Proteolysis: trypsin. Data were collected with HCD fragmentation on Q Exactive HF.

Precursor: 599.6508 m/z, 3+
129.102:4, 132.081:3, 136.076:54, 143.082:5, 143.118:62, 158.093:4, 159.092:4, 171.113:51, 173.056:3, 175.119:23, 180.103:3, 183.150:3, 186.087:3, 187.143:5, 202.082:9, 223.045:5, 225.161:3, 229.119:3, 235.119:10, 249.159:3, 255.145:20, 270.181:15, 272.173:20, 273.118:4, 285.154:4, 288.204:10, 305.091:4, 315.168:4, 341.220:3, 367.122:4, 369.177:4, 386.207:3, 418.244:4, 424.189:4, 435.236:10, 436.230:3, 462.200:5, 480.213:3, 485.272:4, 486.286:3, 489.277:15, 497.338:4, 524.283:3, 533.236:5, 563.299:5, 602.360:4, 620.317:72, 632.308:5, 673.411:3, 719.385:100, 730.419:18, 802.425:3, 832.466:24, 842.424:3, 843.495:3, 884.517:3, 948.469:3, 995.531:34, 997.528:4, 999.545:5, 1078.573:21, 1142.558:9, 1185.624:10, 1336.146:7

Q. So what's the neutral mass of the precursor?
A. Mass (neutral) 1795.931 Da, computed as (m/z − 1.00728) × 3.

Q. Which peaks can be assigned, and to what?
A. 175.119 y1 +R; 272.173 y2 +P; 435.236 y3 +Y; 563.299 y4 +Q; 620.317 y5 +G; 719.385 y6 +V; 832.466 y7 +I; 995.531 y8 +Y; 1142.558 y9 +M(ox); 171.113 b2 +AV; 270.181 b3 +V; 341.220 b4 +A; 802.425 b8; 1078.573 b10 +YI; 158.093 y1-NH3; 255.145 y2-NH3; 524.283 b6-H2O; 143.118 a2; 186.087 internal GQ; 202.082 internal SN; 273.118 internal ASN; 285.154 internal VGQ; 315.168 internal SNI; 386.207 internal ASNI; 424.189 internal IM(ox)Y; 462.200 internal SNIM(ox); 136.076 imm(Y)

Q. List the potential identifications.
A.
* AVVASNIM(ox)YIVGQYPR, 99%

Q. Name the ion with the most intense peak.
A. m/z 719.385 is identified as y6, representing the last 6 residues (VGQYPR), charge 1+.

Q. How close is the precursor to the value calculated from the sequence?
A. The m/z should be 599.6503 in theory, so the error is +0.8 ppm.

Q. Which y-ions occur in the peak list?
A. y1, y2, y3, y4, y5, y6, y7, y8 and y9.

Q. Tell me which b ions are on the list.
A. b2, b3, b4, b8 and b10.